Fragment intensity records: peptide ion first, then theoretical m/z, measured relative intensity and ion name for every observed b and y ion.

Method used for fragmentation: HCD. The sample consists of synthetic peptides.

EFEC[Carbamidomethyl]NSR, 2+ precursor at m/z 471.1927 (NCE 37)
175.119 / 93.1 <y1>; 262.151 / 32.8 <y2>; 376.194 / 45.8 <y3>; 536.225 / 100.0 <y4>; 665.267 / 90.4 <y5>

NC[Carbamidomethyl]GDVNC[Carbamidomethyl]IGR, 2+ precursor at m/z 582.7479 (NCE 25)
175.119 / 7.2 <y1>; 232.140 / 24.0 <y2>; 275.081 / 50.5 <b2>; 332.102 / 4.5 <b3>; 345.224 / 11.6 <y3>; 447.129 / 11.9 <b4>; 505.255 / 15.0 <y4>; 525.726 / 26.8 <y9^2+>; 546.198 / 5.0 <b5>; 619.298 / 39.5 <y5>;
660.241 / 0.8 <b6>; 718.366 / 23.2 <y6>; 820.271 / 1.7 <b7>; 833.393 / 17.3 <y7>; 890.415 / 100.0 <y8>; 933.355 / 2.6 <b8>; 990.377 / 0.6 <b9>; 1050.446 / 1.9 <y9>

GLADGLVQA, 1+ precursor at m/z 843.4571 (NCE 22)
171.113 / 0.5 <b2>; 218.114 / 7.0 <y2>; 242.150 / 0.5 <b3>; 317.182 / 13.0 <y3>; 357.177 / 5.7 <b4>; 414.198 / 2.6 <b5>; 430.266 / 2.2 <y4>; 487.287 / 4.3 <y5>; 527.282 / 46.1 <b6>; 602.314 / 8.6 <y6>;
626.351 / 100.0 <b7>; 673.352 / 9.4 <y7>; 754.409 / 44.9 <b8>

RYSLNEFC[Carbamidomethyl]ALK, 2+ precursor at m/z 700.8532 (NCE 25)
147.113 / 97.1 <y1>; 260.197 / 58.8 <y2>; 320.172 / 3.8 <b2>; 331.234 / 32.7 <y3>; 382.190 / 5.0 <b6^2+>; 407.204 / 1.4 <b3>; 455.725 / 17.2 <b7^2+>; 491.265 / 23.0 <y4>; 520.288 / 9.4 <b4>; 535.740 / 29.4 <b8^2+>;
571.258 / 27.5 <b9^2+>; 627.800 / 7.2 <b10^2+>; 634.331 / 8.2 <b5>; 638.333 / 34.1 <y5>; 763.373 / 60.2 <b6>; 767.376 / 6.9 <y6>; 881.419 / 2.6 <y7>; 910.442 / 36.0 <b7>; 994.503 / 2.9 <y8>; 1070.472 / 27.7 <b8>;
1081.535 / 4.9 <y9>; 1141.510 / 100.0 <b9>; 1244.598 / 11.4 <y10>; 1254.594 / 94.9 <b10>

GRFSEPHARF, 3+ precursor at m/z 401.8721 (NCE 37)
166.086 / 4.6 <y1>; 214.130 / 29.1 <b2>; 224.619 / 1.4 <b4^2+>; 265.645 / 52.6 <y4^2+>; 289.140 / 0.8 <b5^2+>; 314.172 / 19.3 <y5^2+>; 322.187 / 9.9 <y2>; 337.666 / 0.8 <b6^2+>; 361.198 / 13.9 <b3>; 393.224 / 96.6 <y3>;
406.196 / 2.0 <b7^2+>; 422.209 / 1.2 <y7^2+>; 441.714 / 0.6 <b8^2+>; 448.230 / 53.7 <b4>; 530.283 / 100.0 <y4>; 577.273 / 75.6 <b5>; 627.336 / 27.5 <y5>; 674.326 / 7.9 <b6>; 756.379 / 0.8 <y6>; 843.411 / 1.7 <y7>

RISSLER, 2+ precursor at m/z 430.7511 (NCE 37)
175.119 / 100.0 <y1>; 444.257 / 24.3 <b4>; 504.278 / 7.7 <y4>; 557.341 / 17.7 <b5>; 591.310 / 40.3 <y5>; 686.383 / 27.7 <b6>; 704.394 / 33.5 <y6>

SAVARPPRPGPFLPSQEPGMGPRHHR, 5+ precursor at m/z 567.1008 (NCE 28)
159.076 / 2.9 <b2>; 175.119 / 5.7 <y1>; 348.847 / 18.6 <y9^3+>; 380.210 / 1.7 <y6^2+>; 411.900 / 1.1 <b12^3+>; 418.248 / 0.7 <b8^2+>; 445.730 / 0.8 <y7^2+>; 449.237 / 1.2 <y3>; 449.595 / 1.7 <b13^3+>; 474.241 / 6.0 <y8^2+>;
481.945 / 0.8 <b14^3+>; 485.283 / 1.1 <b5>; 495.286 / 7.2 <b10^2+>; 495.909 / 31.2 <y13^3+>; 510.956 / 2.7 <b15^3+>; 522.767 / 100.0 <y9^2+>; 533.604 / 0.7 <y14^3+>; 587.288 / 20.0 <y10^2+>; 596.657 / 1.3 <b17^3+>; 617.346 / 55.1 <b12^2+>;
651.318 / 18.2 <y11^2+>; 673.888 / 99.7 <b13^2+>; 694.834 / 20.3 <y12^2+>; 743.360 / 33.2 <y13^2+>; 765.931 / 11.8 <b15^2+>; 829.960 / 14.4 <b16^2+>; 894.481 / 6.7 <b17^2+>

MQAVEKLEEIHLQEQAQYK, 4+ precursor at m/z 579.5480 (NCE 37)
147.113 / 71.1 <y1>; 260.106 / 77.9 <b2>; 310.176 / 100.0 <y2>; 331.143 / 30.8 <b3>; 430.212 / 5.1 <b4>; 438.235 / 21.7 <y3>; 509.272 / 24.7 <y4>; 572.791 / 51.9 <y9^2+>; 586.305 / 11.0 <b10^2+>; 586.312 / 11.0 <y14^3+>;
629.327 / 29.9 <y15^3+>; 629.333 / 29.9 <y10^2+>; 637.330 / 33.8 <y5>; 686.029 / 14.9 <y17^3+>; 693.854 / 12.5 <y11^2+>; 711.376 / 6.6 <b12^2+>; 723.693 / 12.1 <b18^3+>; 758.376 / 31.2 <y12^2+>; 766.373 / 40.3 <y6>; 775.406 / 7.5 <b13^2+>;
800.433 / 6.3 <b7>; 814.918 / 34.1 <y13^2+>; 878.965 / 16.7 <y14^2+>; 894.432 / 53.0 <y7>; 943.486 / 11.5 <y15^2+>; 1007.516 / 54.9 <y8>; 1144.575 / 27.1 <y9>; 1257.659 / 5.4 <y10>

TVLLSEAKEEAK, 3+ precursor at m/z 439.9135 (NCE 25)
147.113 / 1.9 <y1>; 201.123 / 18.1 <b2>; 218.150 / 6.4 <y2>; 302.669 / 0.1 <y5^2+>; 314.207 / 2.5 <b3>; 338.187 / 1.6 <y6^2+>; 347.193 / 0.7 <y3>; 402.709 / 0.6 <y7^2+>; 446.225 / 14.7 <y8^2+>; 476.235 / 1.3 <y4>;
502.767 / 19.2 <y9^2+>; 550.795 / 2.3 <b10^2+>; 559.309 / 100.0 <y10^2+>; 586.314 / 0.2 <b11^2+>; 604.330 / 2.0 <y5>; 608.843 / 6.5 <y11^2+>; 675.367 / 3.3 <y6>; 804.410 / 2.4 <y7>; 891.442 / 18.3 <y8>; 1004.526 / 1.8 <y9>

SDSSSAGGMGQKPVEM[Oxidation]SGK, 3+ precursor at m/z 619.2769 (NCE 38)
147.113 / 19.2 <y1>; 203.066 / 100.0 <b2>; 204.134 / 22.8 <y2>; 290.098 / 18.2 <b3>; 291.166 / 25.9 <y3>; 438.202 / 22.0 <y4>; 538.774 / 10.0 <y10^2+>; 567.244 / 18.4 <y5>; 632.805 / 10.1 <y12^2+>; 661.316 / 43.5 <y13^2+>;
696.834 / 11.3 <y14^2+>; 740.350 / 22.1 <y15^2+>; 763.365 / 83.5 <y7>; 783.866 / 15.6 <y16^2+>; 891.460 / 22.9 <y8>; 1076.541 / 14.6 <y10>

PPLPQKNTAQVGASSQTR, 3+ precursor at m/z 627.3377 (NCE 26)
175.119 / 1.2 <y1>; 195.113 / 0.9 <b2>; 276.167 / 1.1 <y2>; 308.197 / 21.0 <b3>; 353.678 / 0.6 <y7^2+>; 403.212 / 3.2 <y8^2+>; 404.225 / 1.2 <y3>; 438.751 / 1.8 <b8^2+>; 467.241 / 5.2 <y9^2+>; 474.269 / 4.9 <b9^2+>;
491.257 / 8.0 <y4>; 533.308 / 7.9 <b5>; 538.298 / 15.9 <b10^2+>; 578.289 / 19.6 <y5>; 587.833 / 40.3 <b11^2+>; 616.343 / 9.1 <b12^2+>; 649.326 / 17.6 <y6>; 651.862 / 6.8 <b13^2+>; 661.403 / 3.7 <b6>; 674.352 / 0.7 <y13^2+>;
695.378 / 2.0 <b14^2+>; 706.348 / 100.0 <y7>; 775.446 / 2.3 <b7>; 786.908 / 21.3 <y15^2+>; 805.416 / 39.1 <y8>; 843.450 / 4.5 <y16^2+>; 876.494 / 2.1 <b8>; 891.977 / 9.4 <y17^2+>; 933.475 / 23.3 <y9>; 947.531 / 7.1 <b9>;
1004.512 / 3.4 <y10>; 1075.589 / 2.9 <b10>

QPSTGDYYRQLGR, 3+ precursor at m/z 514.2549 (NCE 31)
175.119 / 4.6 <y1>; 232.140 / 3.3 <y2>; 315.196 / 2.1 <y5^2+>; 345.224 / 2.0 <y3>; 396.727 / 3.7 <y6^2+>; 473.283 / 4.4 <y4>; 478.259 / 53.3 <y7^2+>; 535.773 / 12.7 <y8^2+>; 564.283 / 74.3 <y9^2+>; 614.807 / 35.0 <y10^2+>;
658.323 / 100.0 <y11^2+>; 683.823 / 2.4 <b12^2+>; 706.849 / 6.5 <y12^2+>